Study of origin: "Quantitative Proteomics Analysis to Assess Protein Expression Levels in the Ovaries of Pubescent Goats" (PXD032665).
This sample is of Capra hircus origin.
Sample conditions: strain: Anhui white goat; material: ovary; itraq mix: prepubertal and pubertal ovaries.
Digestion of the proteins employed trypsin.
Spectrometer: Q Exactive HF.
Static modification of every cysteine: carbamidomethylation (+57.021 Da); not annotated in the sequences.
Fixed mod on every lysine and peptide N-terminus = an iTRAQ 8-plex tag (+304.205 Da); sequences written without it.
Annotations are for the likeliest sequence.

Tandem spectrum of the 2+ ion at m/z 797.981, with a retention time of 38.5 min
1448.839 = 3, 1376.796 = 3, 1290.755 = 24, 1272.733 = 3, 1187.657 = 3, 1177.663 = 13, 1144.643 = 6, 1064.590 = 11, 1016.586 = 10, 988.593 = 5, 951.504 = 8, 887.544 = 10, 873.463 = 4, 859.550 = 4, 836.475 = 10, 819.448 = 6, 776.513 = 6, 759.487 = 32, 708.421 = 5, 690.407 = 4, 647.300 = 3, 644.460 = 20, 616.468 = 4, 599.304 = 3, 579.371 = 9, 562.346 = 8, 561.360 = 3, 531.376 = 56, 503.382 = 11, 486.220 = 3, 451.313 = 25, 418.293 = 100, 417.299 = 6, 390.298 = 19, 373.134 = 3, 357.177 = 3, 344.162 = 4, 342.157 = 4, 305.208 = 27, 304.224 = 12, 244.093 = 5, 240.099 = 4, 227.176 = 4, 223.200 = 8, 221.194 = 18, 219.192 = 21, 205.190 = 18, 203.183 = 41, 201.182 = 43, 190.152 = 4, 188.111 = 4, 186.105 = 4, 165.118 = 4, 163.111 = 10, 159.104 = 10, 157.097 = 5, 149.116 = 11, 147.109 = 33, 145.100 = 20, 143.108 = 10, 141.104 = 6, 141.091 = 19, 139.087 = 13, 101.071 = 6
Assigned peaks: {"imm Q": 101.071, "internal DQ": 244.093, "intact tag": 305.208, "internal LDQ": 357.177, "internal DQE": 373.134, "a1": 390.298, "b1": 418.293, "y1": 451.313, "internal LDQE": 486.220, "a2": 503.382, "b2": 531.376, "y2-18": 561.360, "y2-17": 562.346, "y2": 579.371, "a3": 616.468, "b3": 644.460, "y3-18": 690.407, "y3": 708.421, "b4": 759.487, "y4-17": 819.448, "y4": 836.475, "a5": 859.550, "b5": 887.544, "y5": 951.504, "a6": 988.593, "b6": 1016.586, "y6": 1064.590, "b7": 1144.643, "y7": 1177.663}
Ranked matches:
1) LLLDQEQK (prob. 0.99)
Chemical formula: C57[13C]14H123N17[15N]2O21 | Monoisotopic mass: 1593.9551 Da | Explained intensity: 52% | Bond coverage: 7 of 7 | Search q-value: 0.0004 | Source protein: DnaJ homolog subfamily C member 8 (DNAJC8, A0A452G7V3) | Precursor neutral mass: 1593.947 Da